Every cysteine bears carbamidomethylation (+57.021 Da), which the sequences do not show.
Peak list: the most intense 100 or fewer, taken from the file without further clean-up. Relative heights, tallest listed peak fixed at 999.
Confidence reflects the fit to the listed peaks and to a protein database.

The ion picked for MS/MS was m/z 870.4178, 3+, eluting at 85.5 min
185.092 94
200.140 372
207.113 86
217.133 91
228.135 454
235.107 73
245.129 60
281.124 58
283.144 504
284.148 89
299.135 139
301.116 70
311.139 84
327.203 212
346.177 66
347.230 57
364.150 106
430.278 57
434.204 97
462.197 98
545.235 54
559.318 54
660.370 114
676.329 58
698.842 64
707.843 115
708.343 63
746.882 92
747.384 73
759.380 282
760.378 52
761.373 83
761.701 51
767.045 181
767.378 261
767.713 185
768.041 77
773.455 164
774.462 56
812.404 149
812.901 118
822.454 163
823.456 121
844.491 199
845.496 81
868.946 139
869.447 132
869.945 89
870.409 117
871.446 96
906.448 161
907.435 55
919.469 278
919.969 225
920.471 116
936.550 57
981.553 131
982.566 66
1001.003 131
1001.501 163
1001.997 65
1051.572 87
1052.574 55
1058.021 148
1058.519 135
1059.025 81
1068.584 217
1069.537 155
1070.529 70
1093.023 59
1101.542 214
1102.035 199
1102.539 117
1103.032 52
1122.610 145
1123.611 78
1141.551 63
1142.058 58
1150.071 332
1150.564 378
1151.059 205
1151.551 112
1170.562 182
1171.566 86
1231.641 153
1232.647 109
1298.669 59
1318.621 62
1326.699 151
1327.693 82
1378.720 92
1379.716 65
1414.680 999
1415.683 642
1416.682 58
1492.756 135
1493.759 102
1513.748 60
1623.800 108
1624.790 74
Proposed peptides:
- FYPSNYTLMNFYSHALTEIAAR [99%]
Mods: none; Backbone bonds with an ion: 16 of 21; From protein: Uncharacterized protein (A0A7M7TCT7); Location: 1064-1085; Protein's organism: Nasonia vitripennis; Neutral mass: 2608.232 Da; Order taken from the database: F1-Y2, T7-L8, I19-R22
Peak identities:
y4: 430.278
y5: 559.318
y6: 660.370
y7: 773.455
y8: 844.491
y9: 981.553
y10: 1068.584
y11: 1231.641
y12: 1378.720
y13: 1492.756
y13++: 746.882
y14: 1623.800
y14++: 812.404
y16++: 919.469
y17++: 1001.003
y18++: 1058.021
y19++: 1101.542
y20++: 1150.071
y20+++: 767.045
b2: 311.139
y19-NH3++: 1093.023
y20-NH3++: 1141.551
a2: 283.144
int(PSN-H2O): 281.124
int(PSN): 299.135
int(YPSN): 462.197
int(PSNYTL): 676.329
a2 isotope: 284.148
y13++ isotope: 747.384
y20+++ isotope: 767.378
y20+++ 2nd isotope: 767.713
y20+++ 3rd isotope: 768.041
y7 isotope: 774.462
y14++ isotope: 812.901
y8 isotope: 845.496
y16++ isotope: 919.969
y16++ 2nd isotope: 920.471
y17++ isotope: 1001.501
y17++ 2nd isotope: 1001.997
y18++ isotope: 1058.519
y18++ 2nd isotope: 1059.025
y19++ isotope: 1102.035
y19++ 2nd isotope: 1102.539
y19++ 3rd isotope: 1103.032
y20-NH3++ isotope: 1142.058
y20++ isotope: 1150.564
y20++ 2nd isotope: 1151.059
y20++ 3rd isotope: 1151.551
y11 isotope: 1232.647
y12 isotope: 1379.716
y13 isotope: 1493.759
y14 isotope: 1624.790
Another precursor seems to contribute: NIVPFTYFPFGEGPR [z=2] - b2 228.135, b3 327.203, y7 759.380, y8 906.448, y10 1170.562, y12 1414.680, y13 1513.748

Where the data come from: Species sampled: Nasonia vitripennis. The peptides result from digestion with trypsin. Source instrument: Q Exactive HF.